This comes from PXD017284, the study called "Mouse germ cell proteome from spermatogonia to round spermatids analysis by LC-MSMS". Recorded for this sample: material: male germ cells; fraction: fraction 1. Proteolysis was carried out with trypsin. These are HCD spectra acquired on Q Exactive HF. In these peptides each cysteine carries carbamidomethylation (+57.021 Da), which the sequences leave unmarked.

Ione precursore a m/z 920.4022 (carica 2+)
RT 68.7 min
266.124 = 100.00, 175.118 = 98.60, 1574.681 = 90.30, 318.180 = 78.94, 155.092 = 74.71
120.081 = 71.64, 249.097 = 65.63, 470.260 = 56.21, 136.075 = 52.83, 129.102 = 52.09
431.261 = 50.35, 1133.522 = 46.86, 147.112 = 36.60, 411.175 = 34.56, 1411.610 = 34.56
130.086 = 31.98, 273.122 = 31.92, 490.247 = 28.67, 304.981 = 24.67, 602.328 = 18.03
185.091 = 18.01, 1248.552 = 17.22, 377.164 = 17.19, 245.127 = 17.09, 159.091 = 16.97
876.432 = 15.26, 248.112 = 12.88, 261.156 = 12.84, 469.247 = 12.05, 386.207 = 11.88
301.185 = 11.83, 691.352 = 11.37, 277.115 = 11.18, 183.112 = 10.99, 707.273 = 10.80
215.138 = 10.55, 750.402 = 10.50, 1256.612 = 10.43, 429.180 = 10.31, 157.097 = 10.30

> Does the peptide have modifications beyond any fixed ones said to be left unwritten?
No, none.

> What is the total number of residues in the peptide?
13 residues long.

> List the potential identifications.
1) HQYYDQEWTLWDR	99%

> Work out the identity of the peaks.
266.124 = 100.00 [b_2], 175.118 = 98.60 [y_1], 1574.681 = 90.30 [y_11], 318.180 = 78.94 [?], 155.092 = 74.71 [?]
120.081 = 71.64 [?], 249.097 = 65.63 [b_2-NH3], 470.260 = 56.21 [?], 136.075 = 52.83 [imm. Y], 129.102 = 52.09 [?]
431.261 = 50.35 [?], 1133.522 = 46.86 [y_8], 147.112 = 36.60 [?], 411.175 = 34.56 [b_3-H2O], 1411.610 = 34.56 [y_10]
130.086 = 31.98 [?], 273.122 = 31.92 [y_2-NH3], 490.247 = 28.67 [?], 304.981 = 24.67 [?], 602.328 = 18.03 [?]
185.091 = 18.01 [?], 1248.552 = 17.22 [y_9], 377.164 = 17.19 [?], 245.127 = 17.09 [?], 159.091 = 16.97 [imm. W]
876.432 = 15.26 [y_6], 248.112 = 12.88 [b_2-H2O], 261.156 = 12.84 [?], 469.247 = 12.05 [?], 386.207 = 11.88 [?]
301.185 = 11.83 [?], 691.352 = 11.37 [?], 277.115 = 11.18 [?], 183.112 = 10.99 [?], 707.273 = 10.80 [b_5]
215.138 = 10.55 [internal-TL], 750.402 = 10.50 [?], 1256.612 = 10.43 [?], 429.180 = 10.31 [b_3], 157.097 = 10.30 [?]

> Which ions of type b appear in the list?
b2, b3 and b5.